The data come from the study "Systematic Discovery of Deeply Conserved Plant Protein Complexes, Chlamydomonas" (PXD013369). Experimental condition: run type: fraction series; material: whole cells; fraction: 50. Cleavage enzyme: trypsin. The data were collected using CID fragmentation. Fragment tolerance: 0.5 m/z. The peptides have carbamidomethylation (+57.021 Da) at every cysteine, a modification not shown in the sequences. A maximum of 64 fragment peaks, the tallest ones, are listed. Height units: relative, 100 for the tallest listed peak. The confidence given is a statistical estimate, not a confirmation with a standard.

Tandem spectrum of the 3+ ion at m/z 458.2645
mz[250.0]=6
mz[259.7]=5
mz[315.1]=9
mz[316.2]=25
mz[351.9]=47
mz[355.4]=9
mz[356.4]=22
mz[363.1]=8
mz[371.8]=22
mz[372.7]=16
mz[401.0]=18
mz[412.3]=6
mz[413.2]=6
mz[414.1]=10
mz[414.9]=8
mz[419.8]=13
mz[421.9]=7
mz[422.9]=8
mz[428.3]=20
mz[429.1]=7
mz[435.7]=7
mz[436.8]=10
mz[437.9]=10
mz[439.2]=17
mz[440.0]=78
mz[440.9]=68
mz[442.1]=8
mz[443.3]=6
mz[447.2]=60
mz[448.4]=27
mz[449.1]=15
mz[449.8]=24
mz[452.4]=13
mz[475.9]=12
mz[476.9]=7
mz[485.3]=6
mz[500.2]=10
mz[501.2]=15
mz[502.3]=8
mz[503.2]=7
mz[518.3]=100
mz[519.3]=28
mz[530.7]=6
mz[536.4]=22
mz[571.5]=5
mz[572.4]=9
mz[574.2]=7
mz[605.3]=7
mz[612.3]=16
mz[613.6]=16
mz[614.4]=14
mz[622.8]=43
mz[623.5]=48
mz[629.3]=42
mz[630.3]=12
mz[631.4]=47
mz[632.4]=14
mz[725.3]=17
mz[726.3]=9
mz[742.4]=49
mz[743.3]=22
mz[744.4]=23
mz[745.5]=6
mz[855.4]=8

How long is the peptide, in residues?
Residue count: 13.

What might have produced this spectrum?
KGDTVQIIAGKDK, 99%

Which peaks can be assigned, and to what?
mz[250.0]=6 n/a
mz[259.7]=5 y5 2+
mz[315.1]=9 b6 2+
mz[316.2]=25 y6 2+
mz[351.9]=47 n/a
mz[355.4]=9 n/a
mz[356.4]=22 n/a
mz[363.1]=8 n/a
mz[371.8]=22 b7 2+
mz[372.7]=16 n/a
mz[401.0]=18 n/a
mz[412.3]=6 n/a
mz[413.2]=6 n/a
mz[414.1]=10 n/a
mz[414.9]=8 n/a
mz[419.8]=13 n/a
mz[421.9]=7 n/a
mz[422.9]=8 n/a
mz[428.3]=20 n/a
mz[429.1]=7 n/a
mz[435.7]=7 n/a
mz[436.8]=10 y8 2+
mz[437.9]=10 n/a
mz[439.2]=17 n/a
mz[440.0]=78 n/a
mz[440.9]=68 n/a
mz[442.1]=8 n/a
mz[443.3]=6 n/a
mz[447.2]=60 y4
mz[448.4]=27 n/a
mz[449.1]=15 n/a
mz[449.8]=24 n/a
mz[452.4]=13 precursor-H2O 3+
mz[475.9]=12 n/a
mz[476.9]=7 n/a
mz[485.3]=6 n/a
mz[500.2]=10 n/a
mz[501.2]=15 b5
mz[502.3]=8 n/a
mz[503.2]=7 n/a
mz[518.3]=100 y5
mz[519.3]=28 y5 M+1
mz[530.7]=6 n/a
mz[536.4]=22 n/a
mz[571.5]=5 n/a
mz[572.4]=9 n/a
mz[574.2]=7 n/a
mz[605.3]=7 n/a
mz[612.3]=16 n/a
mz[613.6]=16 n/a
mz[614.4]=14 n/a
mz[622.8]=43 y12 2+
mz[623.5]=48 n/a
mz[629.3]=42 b6
mz[630.3]=12 b6 M+1
mz[631.4]=47 y6
mz[632.4]=14 y6 M+1
mz[725.3]=17 n/a
mz[726.3]=9 n/a
mz[742.4]=49 b7
mz[743.3]=22 b7 M+1
mz[744.4]=23 y7
mz[745.5]=6 y7 M+1
mz[855.4]=8 b8

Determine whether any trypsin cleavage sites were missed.
The peptide has 2, after K1 and K11.

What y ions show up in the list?
y4, y5, y6, y7, y8 and y12.

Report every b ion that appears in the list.
b5, b6, b7 and b8.